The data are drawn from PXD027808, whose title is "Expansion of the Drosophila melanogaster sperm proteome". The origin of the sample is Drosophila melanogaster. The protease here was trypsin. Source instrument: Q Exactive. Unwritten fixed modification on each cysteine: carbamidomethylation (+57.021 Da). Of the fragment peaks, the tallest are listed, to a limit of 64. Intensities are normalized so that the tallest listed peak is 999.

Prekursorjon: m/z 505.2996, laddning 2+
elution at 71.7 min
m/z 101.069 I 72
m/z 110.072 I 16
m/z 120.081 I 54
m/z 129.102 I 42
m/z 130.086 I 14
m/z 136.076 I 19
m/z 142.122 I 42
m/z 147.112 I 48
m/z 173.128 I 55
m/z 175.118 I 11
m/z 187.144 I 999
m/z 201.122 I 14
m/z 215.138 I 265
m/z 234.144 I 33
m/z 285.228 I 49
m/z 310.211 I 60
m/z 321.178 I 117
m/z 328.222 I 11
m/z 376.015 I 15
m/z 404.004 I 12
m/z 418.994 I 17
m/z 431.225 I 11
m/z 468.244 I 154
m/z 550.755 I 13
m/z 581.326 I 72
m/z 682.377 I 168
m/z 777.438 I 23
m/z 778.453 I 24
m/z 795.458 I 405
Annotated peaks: 187.144: a2; 795.458: y7; 215.138: b2; 682.377: y6; 468.244: y4; 321.178: y3; 581.326: y5; 310.211: b3-H2O; 120.081: imm(F); 147.112: y1; 129.102: y1-H2O; 234.144: y2; 130.086: y1-NH3; 328.222: b3
Proposed peptide: TILTIFSSK 99%
Molecular formula: C47H80N10O14
Theoretical neutral mass: 1008.5855 Da
Share of listed intensity explained: 86%
Order taken from the database: T1-I2